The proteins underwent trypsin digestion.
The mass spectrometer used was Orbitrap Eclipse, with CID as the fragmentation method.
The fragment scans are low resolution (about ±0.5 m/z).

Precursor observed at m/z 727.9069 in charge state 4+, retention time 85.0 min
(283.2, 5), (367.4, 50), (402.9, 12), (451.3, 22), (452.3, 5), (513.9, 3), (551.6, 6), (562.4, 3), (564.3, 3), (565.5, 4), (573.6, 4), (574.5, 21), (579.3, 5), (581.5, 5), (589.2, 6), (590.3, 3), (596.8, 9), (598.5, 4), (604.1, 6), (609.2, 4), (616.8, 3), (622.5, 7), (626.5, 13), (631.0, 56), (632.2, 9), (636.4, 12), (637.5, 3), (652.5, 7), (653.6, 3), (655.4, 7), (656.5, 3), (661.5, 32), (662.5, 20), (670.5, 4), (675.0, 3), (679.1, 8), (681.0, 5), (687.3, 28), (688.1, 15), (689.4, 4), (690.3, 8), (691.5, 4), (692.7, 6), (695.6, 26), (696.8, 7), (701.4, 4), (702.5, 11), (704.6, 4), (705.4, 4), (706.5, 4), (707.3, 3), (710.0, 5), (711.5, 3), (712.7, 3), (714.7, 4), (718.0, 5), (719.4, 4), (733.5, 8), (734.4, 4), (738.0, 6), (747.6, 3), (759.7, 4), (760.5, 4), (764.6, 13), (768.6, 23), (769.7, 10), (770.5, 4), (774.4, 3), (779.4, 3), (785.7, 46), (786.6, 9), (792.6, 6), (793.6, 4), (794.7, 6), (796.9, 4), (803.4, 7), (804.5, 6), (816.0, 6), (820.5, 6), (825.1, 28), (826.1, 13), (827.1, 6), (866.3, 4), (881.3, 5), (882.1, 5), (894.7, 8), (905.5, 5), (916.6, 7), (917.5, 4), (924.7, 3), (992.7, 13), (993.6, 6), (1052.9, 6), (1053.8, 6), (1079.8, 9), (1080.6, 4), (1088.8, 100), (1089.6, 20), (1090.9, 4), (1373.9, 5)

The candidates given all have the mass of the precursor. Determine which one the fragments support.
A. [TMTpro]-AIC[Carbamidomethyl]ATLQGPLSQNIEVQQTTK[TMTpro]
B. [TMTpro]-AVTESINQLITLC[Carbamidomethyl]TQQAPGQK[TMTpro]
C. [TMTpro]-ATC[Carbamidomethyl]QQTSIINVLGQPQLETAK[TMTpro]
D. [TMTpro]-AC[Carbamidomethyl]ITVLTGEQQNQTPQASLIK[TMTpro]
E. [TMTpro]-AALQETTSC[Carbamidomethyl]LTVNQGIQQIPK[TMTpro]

Best fit: B
Matches (b and y ions) = 2 for A, 17 for B, 4 for C, 8 for D and 5 for E.

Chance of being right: 0.99
Matched peaks: b17++ = 1088.8, b9++ = 631.0, y4++ = 367.4, b12-H2O++ = 785.7, y9++ = 661.5, b10++ or b4-H2O+ = 687.3, y12++ = 825.1, y11++ = 768.6, y1+ = 451.3, b8++ = 574.5, y3+ = 636.4, y5++ = 402.9, b17-H2O++ = 1079.8, y4+ = 733.5, y2+ = 579.3, y1+ iso1 = 452.3, b6+ = 905.5, y10++ = 718.0, b10+ = 1373.9, y4+ iso1 = 734.4, y3+ iso1 = 637.5, b5-H2O+ = 774.4